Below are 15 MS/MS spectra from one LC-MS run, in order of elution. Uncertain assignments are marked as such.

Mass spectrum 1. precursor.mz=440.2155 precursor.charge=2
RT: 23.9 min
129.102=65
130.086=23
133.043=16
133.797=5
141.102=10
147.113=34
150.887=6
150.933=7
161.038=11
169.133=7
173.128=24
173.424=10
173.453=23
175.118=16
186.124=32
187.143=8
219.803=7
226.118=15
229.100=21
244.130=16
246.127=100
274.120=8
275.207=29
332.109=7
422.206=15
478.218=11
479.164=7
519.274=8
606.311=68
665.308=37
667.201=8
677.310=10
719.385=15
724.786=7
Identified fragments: 129.102 [y1-H2O] | 130.086 [y1-NH3] | 133.043 [a1] | 147.113 [y1] | 244.130 [int. DK] | 246.127 [a2] | 274.120 [b2] | 275.207 [y2] | 332.109 [int. SED] | 519.274 [y4] | 606.311 [y5] | 719.385 [y6]
Top hit: C(+57.02)LSEDKK (prob. 0.99)
Calculated monoisotopic mass: 878.4168 Da; Precursor error: -0.4 ppm; Intensity explained: 57%

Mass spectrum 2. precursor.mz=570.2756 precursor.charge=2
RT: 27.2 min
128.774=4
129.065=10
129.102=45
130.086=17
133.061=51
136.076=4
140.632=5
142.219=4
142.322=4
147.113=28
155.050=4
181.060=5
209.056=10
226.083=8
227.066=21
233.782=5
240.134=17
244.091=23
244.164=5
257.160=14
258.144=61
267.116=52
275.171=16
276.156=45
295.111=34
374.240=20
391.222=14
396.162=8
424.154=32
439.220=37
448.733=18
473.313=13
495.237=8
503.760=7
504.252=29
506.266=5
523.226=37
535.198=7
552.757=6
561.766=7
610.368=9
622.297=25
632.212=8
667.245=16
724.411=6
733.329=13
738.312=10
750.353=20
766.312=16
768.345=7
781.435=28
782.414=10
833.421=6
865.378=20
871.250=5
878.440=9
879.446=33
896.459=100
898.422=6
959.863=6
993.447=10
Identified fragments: 129.102 [y1-H2O] | 130.086 [y1-NH3] | 147.113 [y1] | 226.083 [b2-H2O] | 227.066 [b2-NH3] | 244.091 [b2] | 257.160 [y2-H2O] | 258.144 [y2-NH3] | 275.171 [y2] | 374.240 [y3] | 391.222 [y7++] | 448.733 [y8++] | 473.313 [y4] | 504.252 [y9-NH3++] | 561.766 [precursor-NH3++] | 610.368 [y5] | 667.245 [b6] | 724.411 [y6] | 766.312 [b7] | 781.435 [y7] | 865.378 [b8] | 896.459 [y8] | 993.447 [b9]
Top hit: DQN(+0.98)GNHVVQK (prob. 0.98)
Calculated monoisotopic mass: 1138.5367 Da; Precursor error: -0.0 ppm; Intensity explained: 49%

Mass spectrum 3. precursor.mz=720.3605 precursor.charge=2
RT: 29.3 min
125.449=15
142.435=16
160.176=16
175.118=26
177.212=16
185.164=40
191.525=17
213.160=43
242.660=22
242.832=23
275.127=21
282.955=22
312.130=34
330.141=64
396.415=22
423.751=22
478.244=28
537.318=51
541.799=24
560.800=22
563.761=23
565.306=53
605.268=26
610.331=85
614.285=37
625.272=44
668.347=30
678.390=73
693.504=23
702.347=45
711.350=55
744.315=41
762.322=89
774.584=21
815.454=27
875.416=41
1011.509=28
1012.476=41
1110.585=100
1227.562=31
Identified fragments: 185.164 [a2] | 213.160 [b2] | 275.127 [int. HH] | 312.130 [y3-H2O] | 330.141 [y3] | 537.318 [a5] | 563.761 [y10++] | 565.306 [b5] | 605.268 [y11-H2O++] | 614.285 [y11++] | 625.272 [y6] | 678.390 [b6] | 711.350 [precursor-H2O++] | 744.315 [y7-H2O] | 762.322 [y7] | 815.454 [b7] | 875.416 [y8] | 1012.476 [y9] | 1110.585 [b10] | 1227.562 [y11]
Top hit: VLTNHIHTGHHSS (prob. 0.99)
Calculated monoisotopic mass: 1438.7066 Da; Precursor error: -0.1 ppm; Intensity explained: 64%

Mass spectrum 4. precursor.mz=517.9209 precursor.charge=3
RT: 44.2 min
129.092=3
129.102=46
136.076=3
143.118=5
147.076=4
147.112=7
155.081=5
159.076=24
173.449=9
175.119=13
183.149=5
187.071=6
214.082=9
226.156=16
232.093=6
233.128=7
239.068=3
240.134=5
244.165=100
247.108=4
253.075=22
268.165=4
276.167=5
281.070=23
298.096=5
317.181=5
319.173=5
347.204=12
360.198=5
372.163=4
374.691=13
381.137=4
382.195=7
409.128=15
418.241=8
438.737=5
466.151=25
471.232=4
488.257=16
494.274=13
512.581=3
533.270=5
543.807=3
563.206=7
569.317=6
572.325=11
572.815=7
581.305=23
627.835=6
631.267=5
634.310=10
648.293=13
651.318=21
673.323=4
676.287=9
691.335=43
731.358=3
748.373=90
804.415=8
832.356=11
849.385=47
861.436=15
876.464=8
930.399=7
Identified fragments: 136.076 [imm Y] | 175.119 [y1] | 268.165 [int. GPI] | 298.096 [b2] | 360.198 [y3] | 374.691 [y6++] | 381.137 [a3] | 409.128 [b3] | 438.737 [y7++] | 466.151 [b4] | 471.232 [y4-NH3] | 488.257 [y4] | 543.807 [y9++] | 563.206 [b5] | 572.325 [y10++] | 627.835 [y11++] | 648.293 [a6] | 651.318 [y5] | 676.287 [b6] | 748.373 [y6] | 876.464 [y7]
Top hit: C(+57.02)HQ(-17.03)GPIKPYQQGR (prob. 0.75)

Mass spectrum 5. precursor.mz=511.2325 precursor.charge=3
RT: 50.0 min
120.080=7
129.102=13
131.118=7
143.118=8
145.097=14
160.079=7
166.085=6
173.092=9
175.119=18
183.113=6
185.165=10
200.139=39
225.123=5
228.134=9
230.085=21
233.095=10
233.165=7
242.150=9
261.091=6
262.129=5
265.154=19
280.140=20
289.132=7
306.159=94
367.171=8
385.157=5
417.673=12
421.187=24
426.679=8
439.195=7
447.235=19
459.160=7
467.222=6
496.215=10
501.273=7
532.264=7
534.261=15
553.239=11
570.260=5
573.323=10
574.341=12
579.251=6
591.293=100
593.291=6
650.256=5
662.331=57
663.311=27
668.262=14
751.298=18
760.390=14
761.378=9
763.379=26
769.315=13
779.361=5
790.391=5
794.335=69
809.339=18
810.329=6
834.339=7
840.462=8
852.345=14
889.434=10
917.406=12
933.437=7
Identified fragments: 145.097 [int. TA-CO] | 173.092 [int. TA] | 175.119 [y1] | 242.150 [int. AGL] | 262.129 [b3-H2O] | 280.140 [b3] | 289.132 [y2-NH3] | 306.159 [y2] | 367.171 [b4] | 385.157 [b8++] | 421.187 [y3] | 426.679 [b9-H2O++] | 496.215 [b5] | 534.261 [y4] | 553.239 [b6] | 591.293 [y5] | 650.256 [b7-H2O] | 662.331 [y6] | 668.262 [b7] | 751.298 [b8-H2O] | 763.379 [y7] | 769.315 [b8] | 852.345 [b9-H2O]
Top hit: AAHSEGN(+0.98)TTAGLDMR (prob. 0.99)
Calculated monoisotopic mass: 1530.6733 Da; Precursor error: +1.6 ppm; Intensity explained: 51%

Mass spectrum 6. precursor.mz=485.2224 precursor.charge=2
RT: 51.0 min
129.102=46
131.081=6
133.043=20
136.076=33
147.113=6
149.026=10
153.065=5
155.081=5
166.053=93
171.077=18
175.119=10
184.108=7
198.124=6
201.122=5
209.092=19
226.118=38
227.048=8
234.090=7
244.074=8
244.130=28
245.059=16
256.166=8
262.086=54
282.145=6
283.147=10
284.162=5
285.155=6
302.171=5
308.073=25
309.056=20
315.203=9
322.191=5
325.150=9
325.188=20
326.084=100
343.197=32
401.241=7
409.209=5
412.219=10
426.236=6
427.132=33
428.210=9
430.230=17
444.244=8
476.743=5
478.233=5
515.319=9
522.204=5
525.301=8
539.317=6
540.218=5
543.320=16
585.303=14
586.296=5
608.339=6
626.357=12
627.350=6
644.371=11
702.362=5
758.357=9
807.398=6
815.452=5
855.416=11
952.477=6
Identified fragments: 133.043 [imm C(cam)] | 166.053 [y1] | 201.122 [int. SL] | 226.118 [b2-H2O] | 244.130 [b2] | 262.086 [y2-CH4SO] | 284.162 [int. SLT-H2O] | 302.171 [int. SLT] | 308.073 [y2-H2O] | 315.203 [a3] | 325.188 [b3-H2O] | 326.084 [y2] | 343.197 [b3] | 401.241 [int. VSLT] | 412.219 [b4-H2O] | 427.132 [y3] | 430.230 [b4] | 515.319 [a5] | 522.204 [y4-H2O] | 525.301 [b5-H2O] | 540.218 [y4] | 543.320 [b5] | 626.357 [b6-H2O] | 644.371 [b6]
Top hit: DKVSLTC(+57.02)M(+15.99) (prob. 0.99)
Calculated monoisotopic mass: 968.4307 Da; Precursor error: -0.5 ppm; Intensity explained: 59%

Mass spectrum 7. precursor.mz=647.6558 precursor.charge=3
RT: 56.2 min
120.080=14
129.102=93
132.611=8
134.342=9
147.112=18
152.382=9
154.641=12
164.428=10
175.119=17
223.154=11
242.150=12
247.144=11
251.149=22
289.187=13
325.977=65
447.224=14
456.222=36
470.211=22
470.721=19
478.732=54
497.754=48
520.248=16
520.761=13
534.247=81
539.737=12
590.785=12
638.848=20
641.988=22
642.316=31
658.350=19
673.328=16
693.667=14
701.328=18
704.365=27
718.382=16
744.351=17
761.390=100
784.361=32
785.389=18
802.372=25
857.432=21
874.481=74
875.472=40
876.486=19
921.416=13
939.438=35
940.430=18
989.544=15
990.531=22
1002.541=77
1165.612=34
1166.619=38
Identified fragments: 175.119 [y1] | 242.150 [int. QL] | 447.224 [y4] | 470.211 [b9++] | 534.247 [b10++] | 590.785 [b11++] | 641.988 [precursor-NH3+++] | 673.328 [a7] | 701.328 [b7] | 704.365 [y7] | 744.351 [y8-NH3] | 761.390 [y8] | 784.361 [b8-H2O] | 802.372 [b8] | 857.432 [y9-NH3] | 874.481 [y9] | 921.416 [b9-H2O] | 939.438 [b9] | 1002.541 [y10]
Top hit: SGDRN(+0.98)GLTHQLGGLSQGSR (prob. 0.80)

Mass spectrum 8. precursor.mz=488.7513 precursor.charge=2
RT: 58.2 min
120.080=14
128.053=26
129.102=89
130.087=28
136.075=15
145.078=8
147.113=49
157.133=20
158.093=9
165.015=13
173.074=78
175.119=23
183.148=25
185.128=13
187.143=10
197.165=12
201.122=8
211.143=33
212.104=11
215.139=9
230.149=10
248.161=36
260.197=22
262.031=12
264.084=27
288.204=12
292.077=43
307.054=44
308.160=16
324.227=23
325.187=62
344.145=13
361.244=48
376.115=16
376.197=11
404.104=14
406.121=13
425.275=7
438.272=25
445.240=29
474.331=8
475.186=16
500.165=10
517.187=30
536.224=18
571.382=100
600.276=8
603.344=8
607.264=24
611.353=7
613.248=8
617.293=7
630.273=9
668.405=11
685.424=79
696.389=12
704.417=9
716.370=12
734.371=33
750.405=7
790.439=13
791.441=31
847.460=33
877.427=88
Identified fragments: 129.102 [y1-H2O] | 130.087 [y1-NH3] | 147.113 [y1] | 230.149 [y2-H2O] | 248.161 [y2] | 264.084 [a2] | 292.077 [b2] | 324.227 [int. PII] | 325.187 [int. NPI] | 361.244 [y3] | 406.121 [b3] | 425.275 [int. PIIT] | 438.272 [int. NPII] | 474.331 [y4] | 571.382 [y5] | 685.424 [y6]
Top hit: MC(+57.02)NPIITK (prob. 0.99)
Calculated monoisotopic mass: 975.4882 Da; Precursor error: -0.1 ppm; Intensity explained: 42%

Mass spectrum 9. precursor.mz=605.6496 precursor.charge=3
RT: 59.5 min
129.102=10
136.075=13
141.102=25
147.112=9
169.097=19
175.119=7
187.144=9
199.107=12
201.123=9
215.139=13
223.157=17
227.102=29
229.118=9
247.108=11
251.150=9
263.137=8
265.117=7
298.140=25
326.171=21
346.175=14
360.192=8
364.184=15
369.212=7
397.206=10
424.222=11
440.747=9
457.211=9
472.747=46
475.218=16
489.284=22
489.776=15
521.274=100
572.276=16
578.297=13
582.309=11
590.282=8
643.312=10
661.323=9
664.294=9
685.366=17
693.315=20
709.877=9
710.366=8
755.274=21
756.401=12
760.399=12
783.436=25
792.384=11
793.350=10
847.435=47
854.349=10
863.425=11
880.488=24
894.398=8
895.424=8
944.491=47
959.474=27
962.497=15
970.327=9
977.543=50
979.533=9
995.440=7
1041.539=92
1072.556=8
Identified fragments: 129.102 [y1-H2O] | 136.075 [imm Y] | 141.102 [a2] | 147.112 [y1] | 169.097 [b2] | 187.144 [int. TI-CO] | 199.107 [int. PQ(+0.98)-CO] | 201.123 [y2-NH3] | 215.139 [int. TI] | 227.102 [int. PQ(+0.98)] | 229.118 [int. Q(+0.98)V] | 247.108 [int. YT-H2O] | 263.137 [int. VY] | 265.117 [int. YT] | 298.140 [b3] | 326.171 [int. PQ(+0.98)V] | 346.175 [int. VYT-H2O] | 364.184 [int. VYT] | 369.212 [a4] | 397.206 [b4] | 424.222 [y7++] | 440.747 [y8-CH4SO++] | 472.747 [y8++] | 521.274 [y9++] | 590.282 [int. PQ(+0.98)VYT] | 643.312 [b6-H2O] | 661.323 [b6] | 709.877 [y12++] | 756.401 [b7-H2O] | 783.436 [y7-CH4SO] | 847.435 [y7] | 880.488 [y8-CH4SO] | 944.491 [y8] | 977.543 [y9-CH4SO] | 1041.539 [y9]
Top hit: APQ(+0.98)VYTIPPPKEQM(+15.99)AK (prob. 0.98)
Calculated monoisotopic mass: 1813.9284 Da; Precursor error: -0.8 ppm; Intensity explained: 68%

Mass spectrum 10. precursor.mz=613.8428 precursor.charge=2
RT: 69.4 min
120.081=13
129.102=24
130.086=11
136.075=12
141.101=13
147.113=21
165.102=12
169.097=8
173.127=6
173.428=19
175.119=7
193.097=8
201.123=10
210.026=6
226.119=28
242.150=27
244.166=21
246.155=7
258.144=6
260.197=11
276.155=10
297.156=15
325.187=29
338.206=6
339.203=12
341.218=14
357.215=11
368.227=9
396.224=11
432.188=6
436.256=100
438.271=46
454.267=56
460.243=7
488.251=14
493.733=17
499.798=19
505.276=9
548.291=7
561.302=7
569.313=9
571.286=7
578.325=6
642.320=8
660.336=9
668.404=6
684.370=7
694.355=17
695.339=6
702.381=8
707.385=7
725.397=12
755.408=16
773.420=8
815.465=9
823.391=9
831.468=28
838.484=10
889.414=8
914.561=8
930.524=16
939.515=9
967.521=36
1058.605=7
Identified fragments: 129.102 [y1-H2O] | 130.086 [y1-NH3] | 136.075 [imm Y] | 141.101 [a2] | 147.113 [y1] | 169.097 [b2] | 244.166 [y2] | 297.156 [b3] | 325.187 [int. PQV] | 339.203 [y3-H2O] | 357.215 [y3] | 368.227 [a4] | 396.224 [b4] | 436.256 [y4-H2O] | 454.267 [y4] | 488.251 [int. PQVY] | 578.325 [y10++] | 642.320 [b6-H2O] | 660.336 [b6] | 668.404 [y6] | 702.381 [int. PQVYTI] | 755.408 [b7-H2O] | 773.420 [b7] | 831.468 [y7] | 930.524 [y8]
Top hit: APQVYTIPP(+15.99)PK (prob. 0.40); or APQVYTIP(+15.99)PPK (prob. 0.25); or APQVYTIPPP(+15.99)K (prob. 0.10)
Positional isomers that this scan does not fully resolve.

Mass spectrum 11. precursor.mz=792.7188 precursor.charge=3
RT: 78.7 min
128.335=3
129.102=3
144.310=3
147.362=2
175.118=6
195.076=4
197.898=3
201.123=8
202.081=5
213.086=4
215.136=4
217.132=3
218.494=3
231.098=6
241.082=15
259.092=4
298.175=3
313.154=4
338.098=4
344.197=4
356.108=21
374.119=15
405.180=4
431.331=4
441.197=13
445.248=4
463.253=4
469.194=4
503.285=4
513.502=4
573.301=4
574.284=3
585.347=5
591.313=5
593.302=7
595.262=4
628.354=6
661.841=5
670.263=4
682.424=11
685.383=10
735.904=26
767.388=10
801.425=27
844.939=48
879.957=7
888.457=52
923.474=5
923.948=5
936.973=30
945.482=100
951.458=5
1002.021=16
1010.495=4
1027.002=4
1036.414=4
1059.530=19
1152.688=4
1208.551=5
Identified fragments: 175.118 [y1] | 201.123 [int. VT] | 202.081 [int. NS] | 231.098 [a2] | 241.082 [b2-H2O] | 259.092 [b2] | 298.175 [int. PVT] | 356.108 [b3-H2O] | 374.119 [b3] | 469.194 [b4-H2O] | 628.354 [y12++] | 670.263 [b6-H2O] | 682.424 [y6] | 685.383 [y13++] | 735.904 [y14++] | 801.425 [y15++] | 844.939 [y16++] | 888.457 [y17++] | 936.973 [y18-NH3++] | 945.482 [y18++] | 1002.021 [y19++] | 1059.530 [y20++]
Top hit: EEDINSSMTNSTAASRPPVTLR (prob. 0.99)
Calculated monoisotopic mass: 2375.1387 Da; Precursor error: -1.7 ppm; Intensity explained: 73%

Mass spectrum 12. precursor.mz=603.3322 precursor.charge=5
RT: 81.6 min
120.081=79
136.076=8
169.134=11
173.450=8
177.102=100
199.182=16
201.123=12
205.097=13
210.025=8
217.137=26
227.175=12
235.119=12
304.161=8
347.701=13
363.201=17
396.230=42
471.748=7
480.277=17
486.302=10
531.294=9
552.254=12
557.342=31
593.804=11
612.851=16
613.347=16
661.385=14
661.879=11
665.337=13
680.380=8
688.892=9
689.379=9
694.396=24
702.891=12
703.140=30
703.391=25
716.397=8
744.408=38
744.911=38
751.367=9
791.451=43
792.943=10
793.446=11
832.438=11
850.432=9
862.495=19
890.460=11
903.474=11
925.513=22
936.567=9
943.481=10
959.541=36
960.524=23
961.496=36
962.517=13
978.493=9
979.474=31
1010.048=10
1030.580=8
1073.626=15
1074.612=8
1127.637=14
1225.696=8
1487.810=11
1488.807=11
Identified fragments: 120.081 [imm F] | 177.102 [a2] | 199.182 [int. II-CO] | 205.097 [b2] | 227.175 [int. II] | 235.119 [int. PH] | 347.701 [y6++] | 363.201 [int. PPPA] | 396.230 [y7++] | 480.277 [y9++] | 486.302 [y4] | 531.294 [int. PPPAPA] | 557.342 [y5] | 612.851 [y12++] | 613.347 [y12++ 13C] | 661.385 [y13++] | 694.396 [y6] | 716.397 [y14-H2O++] | 791.451 [y7] | 862.495 [y8] | 959.541 [y9] | 1030.580 [y10] | 1127.637 [y11]
Top hit: GFGGSNVHIILRPNTQPPPAPAPHATLPR (prob. 0.90)
Calculated monoisotopic mass: 3011.6206 Da; Precursor error: +1.3 ppm; Intensity explained: 49%

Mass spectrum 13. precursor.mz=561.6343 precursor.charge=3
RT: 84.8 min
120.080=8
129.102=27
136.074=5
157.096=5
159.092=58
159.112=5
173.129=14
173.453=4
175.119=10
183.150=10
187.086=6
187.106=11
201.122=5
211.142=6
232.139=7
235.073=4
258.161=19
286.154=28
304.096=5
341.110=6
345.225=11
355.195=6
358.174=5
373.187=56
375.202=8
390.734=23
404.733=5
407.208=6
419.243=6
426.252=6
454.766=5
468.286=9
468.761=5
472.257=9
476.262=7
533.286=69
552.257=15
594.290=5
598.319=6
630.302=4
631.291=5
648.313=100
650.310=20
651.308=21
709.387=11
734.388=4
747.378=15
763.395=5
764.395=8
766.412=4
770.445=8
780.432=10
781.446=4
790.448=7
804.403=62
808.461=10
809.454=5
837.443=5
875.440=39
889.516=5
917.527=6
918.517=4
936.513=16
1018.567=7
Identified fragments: 129.102 [int. GV-CO] | 157.096 [int. GV] | 175.119 [y1] | 183.150 [a2] | 211.142 [b2] | 232.139 [y2] | 304.096 [int. DGM] | 345.225 [y3] | 355.195 [b7++] | 404.733 [b8++] | 468.286 [b4] | 468.761 [b10++] | 476.262 [y4] | 533.286 [y5] | 630.302 [y6-H2O] | 631.291 [y6-NH3] | 648.313 [y6] | 709.387 [b7] | 747.378 [y7] | 790.448 [b8-H2O] | 804.403 [y8] | 808.461 [b8] | 875.440 [y9] | 918.517 [b10-H2O] | 936.513 [b10] | 1018.567 [b11-NH3]
Top hit: PLKEPSGVAGVDGMLGR (prob. 0.99)
Calculated monoisotopic mass: 1681.8821 Da; Precursor error: -0.6 ppm; Intensity explained: 52%

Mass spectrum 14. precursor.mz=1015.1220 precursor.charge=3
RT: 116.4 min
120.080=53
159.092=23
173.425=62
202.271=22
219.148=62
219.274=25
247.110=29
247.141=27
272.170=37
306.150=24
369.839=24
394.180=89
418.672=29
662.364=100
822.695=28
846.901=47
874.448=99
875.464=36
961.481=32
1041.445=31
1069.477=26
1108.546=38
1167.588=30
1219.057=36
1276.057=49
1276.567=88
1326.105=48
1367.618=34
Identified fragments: 120.080 [imm F] | 219.148 [a2] | 247.110 [int. VM(+15.99)] | 247.141 [b2] | 272.170 [y2] | 394.180 [b3] | 662.364 [y6] | 846.901 [y15++] | 874.448 [y8] | 961.481 [y9] | 1108.546 [y10] | 1219.057 [y21++] | 1276.057 [y22++] | 1276.567 [y22++ 13C]
Top hit: FVM(+15.99)VNLEDEEEPKDEDFSPDGGYIPR (prob. 0.90)
Calculated monoisotopic mass: 3042.3441 Da; Precursor error: +0.0 ppm; Intensity explained: 64%

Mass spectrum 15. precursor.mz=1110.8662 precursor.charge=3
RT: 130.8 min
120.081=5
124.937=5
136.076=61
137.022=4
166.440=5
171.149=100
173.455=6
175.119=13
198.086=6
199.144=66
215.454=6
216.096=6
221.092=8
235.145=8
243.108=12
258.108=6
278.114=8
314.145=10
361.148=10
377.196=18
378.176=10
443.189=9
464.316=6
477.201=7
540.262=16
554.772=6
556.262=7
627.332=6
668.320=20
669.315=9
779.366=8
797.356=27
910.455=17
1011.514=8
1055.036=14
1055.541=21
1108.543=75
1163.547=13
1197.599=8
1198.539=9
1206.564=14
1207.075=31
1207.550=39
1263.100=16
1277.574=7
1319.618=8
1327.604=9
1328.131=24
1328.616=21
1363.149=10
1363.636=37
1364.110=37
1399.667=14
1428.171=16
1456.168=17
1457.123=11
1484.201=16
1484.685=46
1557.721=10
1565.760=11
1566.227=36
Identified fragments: 136.076 [imm Y] | 171.149 [a2] | 175.119 [y1] | 198.086 [int. SQ-H2O] | 199.144 [b2] | 216.096 [int. SQ] | 221.092 [int. YG] | 243.108 [int. GGGA] | 258.108 [int. QE] | 278.114 [int. YGG] | 377.196 [y3] | 540.262 [y4] | 554.772 [y9++] | 668.320 [y5] | 779.366 [y6-H2O] | 797.356 [y6] | 910.455 [y7] | 1108.543 [y9] | 1198.539 [y22-H2O++] | 1207.550 [y22++] | 1319.618 [y24-H2O++] | 1328.616 [y24++] | 1399.667 [y26++] | 1428.171 [y27++] | 1557.721 [y30-H2O++]
Top hit: VVYGGGAAEISCALAVSQEADKCPTLEQYAMR (prob. 0.90)
Calculated monoisotopic mass: 3329.5730 Da; Precursor error: +1.1 ppm; Intensity explained: 54%

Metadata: The sample was prepared from Homo sapiens. The sample: strain: HEK293T; material: cells; genotype: 3x-FLAG empty vector; treatment: anti-FLAG pull-down; extract: anti-FLAG immunoprecipitation. Enzyme: trypsin. Measured on Orbitrap Fusion (HCD).